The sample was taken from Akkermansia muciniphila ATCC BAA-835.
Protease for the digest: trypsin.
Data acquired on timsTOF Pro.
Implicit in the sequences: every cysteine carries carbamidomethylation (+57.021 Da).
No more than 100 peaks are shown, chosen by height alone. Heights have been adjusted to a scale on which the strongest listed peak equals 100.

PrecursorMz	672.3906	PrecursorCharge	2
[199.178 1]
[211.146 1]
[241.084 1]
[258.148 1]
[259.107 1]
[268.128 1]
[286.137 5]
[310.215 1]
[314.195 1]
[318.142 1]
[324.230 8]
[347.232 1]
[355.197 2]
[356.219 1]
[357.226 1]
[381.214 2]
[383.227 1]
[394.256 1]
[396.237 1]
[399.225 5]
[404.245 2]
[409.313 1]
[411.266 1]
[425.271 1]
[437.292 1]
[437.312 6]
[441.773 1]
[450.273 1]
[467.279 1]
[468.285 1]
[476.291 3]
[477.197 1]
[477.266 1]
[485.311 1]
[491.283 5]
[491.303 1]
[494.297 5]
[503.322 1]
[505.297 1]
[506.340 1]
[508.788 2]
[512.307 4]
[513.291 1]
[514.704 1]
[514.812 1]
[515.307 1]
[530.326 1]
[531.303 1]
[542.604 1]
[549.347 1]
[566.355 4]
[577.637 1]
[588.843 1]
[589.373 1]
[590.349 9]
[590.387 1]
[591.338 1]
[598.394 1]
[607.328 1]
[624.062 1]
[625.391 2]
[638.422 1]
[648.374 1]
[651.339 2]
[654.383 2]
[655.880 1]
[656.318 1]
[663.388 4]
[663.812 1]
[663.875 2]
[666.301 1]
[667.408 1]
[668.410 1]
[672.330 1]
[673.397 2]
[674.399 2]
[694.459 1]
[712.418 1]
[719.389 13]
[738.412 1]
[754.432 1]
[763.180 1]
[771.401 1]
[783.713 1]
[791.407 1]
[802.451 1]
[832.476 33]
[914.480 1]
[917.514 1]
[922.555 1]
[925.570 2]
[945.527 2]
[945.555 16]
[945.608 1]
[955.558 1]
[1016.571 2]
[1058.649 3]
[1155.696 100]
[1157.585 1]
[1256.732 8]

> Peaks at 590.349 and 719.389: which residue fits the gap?
The peaks are 129.040 apart, matching glutamate (E) with residue mass 129.043.

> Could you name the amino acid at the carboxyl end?
Lysine [K].

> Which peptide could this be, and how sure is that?
STPLLLEVSGLSK - 0.99

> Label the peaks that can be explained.
a3+ = 258.148, b3-H2O+ = 268.128, b3+ = 286.137, internal PLL = 324.230, y3+ = 347.232, internal LLE = 356.219, b4-H2O+ = 381.214, b4+ = 399.225, y4+ = 404.245, internal TPLL = 425.271, internal PLLL = 437.312, y5+ = 491.283, b5-H2O+ = 494.297, b5+ = 512.307, internal PLLLE = 566.355, y6+ = 590.349, b6+ = 625.391, precursor-H2O++ = 663.388, precursor-NH3++ = 663.875, y7+ = 719.389, b7+ = 754.432, y8+ = 832.476, y9+ = 945.555, y10+ = 1058.649, y11+ = 1155.696, y12+ = 1256.732

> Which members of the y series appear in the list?
y3, y4, y5, y6, y7, y8, y9, y10, y11 and y12.